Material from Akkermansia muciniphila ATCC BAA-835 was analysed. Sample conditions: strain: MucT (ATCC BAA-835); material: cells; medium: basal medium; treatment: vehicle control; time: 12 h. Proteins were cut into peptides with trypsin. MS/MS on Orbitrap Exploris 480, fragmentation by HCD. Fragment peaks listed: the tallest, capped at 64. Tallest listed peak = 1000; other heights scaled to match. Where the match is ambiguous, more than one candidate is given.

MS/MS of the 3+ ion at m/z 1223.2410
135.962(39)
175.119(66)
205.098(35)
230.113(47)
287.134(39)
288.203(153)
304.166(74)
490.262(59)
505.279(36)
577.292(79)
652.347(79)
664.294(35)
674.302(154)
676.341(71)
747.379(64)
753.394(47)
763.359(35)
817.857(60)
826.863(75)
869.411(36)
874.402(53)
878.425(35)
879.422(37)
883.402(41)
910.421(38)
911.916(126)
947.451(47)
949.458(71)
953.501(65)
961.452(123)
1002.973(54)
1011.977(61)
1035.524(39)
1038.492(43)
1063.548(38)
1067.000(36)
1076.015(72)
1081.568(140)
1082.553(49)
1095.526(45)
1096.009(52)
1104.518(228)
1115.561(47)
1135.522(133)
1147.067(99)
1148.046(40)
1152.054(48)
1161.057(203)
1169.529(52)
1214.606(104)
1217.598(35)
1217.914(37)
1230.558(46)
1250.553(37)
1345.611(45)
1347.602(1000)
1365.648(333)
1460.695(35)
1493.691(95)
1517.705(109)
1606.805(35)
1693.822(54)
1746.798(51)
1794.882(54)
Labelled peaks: 175.119 is y1 +R | 288.203 is y2 +L | 490.262 is y4 +SD | 676.341 is y5 +W | 747.379 is y6 +A | 878.425 is y7 +M | 949.458 is y8 +A | 1135.522 is y10 +GE | 1250.553 is y11 +D | 1347.602 is y12 +P | 674.302 is y12++ | 1460.695 is y13 +I | 1517.705 is y14 +G | 1746.798 is y16 +TQ | 205.098 is b2 +FG | 304.166 is b3 +V | 664.294 is b7 | 879.422 is b9 +KS | 1345.611 is b13 | 826.863 is b16++ +YGS | 883.402 is b17++ +I | 911.916 is b18++ +G | 961.452 is b19++ +V | 1011.977 is b20++ +T | 1076.015 is b21++ +Q | 1104.518 is b22++ +G | 1161.057 is b23++ +I | 1493.691 is y28-H2O++ | 817.857 is b16-H2O++ | 874.402 is b17-H2O++ | 1002.973 is b20-H2O++ | 1067.000 is b21-H2O++ | 1096.009 is b22-NH3++ | 1152.054 is b23-H2O++ | 230.113 is internal TQ | 287.134 is internal TQG
Rank 1: FGVASSDKSHVDDYGSIGVTQGIPDGEAMAWSDLR (near certain)
Modifications: none; Calculated mass: 3666.6897 Da; Matched intensity: 67%; Cleavages seen: 22 of 34; Residues whose order the peaks leave open: F1-G2, A4-D7, K8-S9, H10-D13, Y14-S16, G26-E27, S32-D33
Likely also present: FTQKFTSLQPVMQFADSDSLR (2+), giving 505.279 is b4 | 577.292 is y5 | 652.347 is b5 | 753.394 is b6 | 763.359 is y7 | 1038.492 is y9 | 1081.568 is b9 | 1169.529 is y10 | 1365.648 is y12 | 1693.822 is y15 | 1794.882 is y16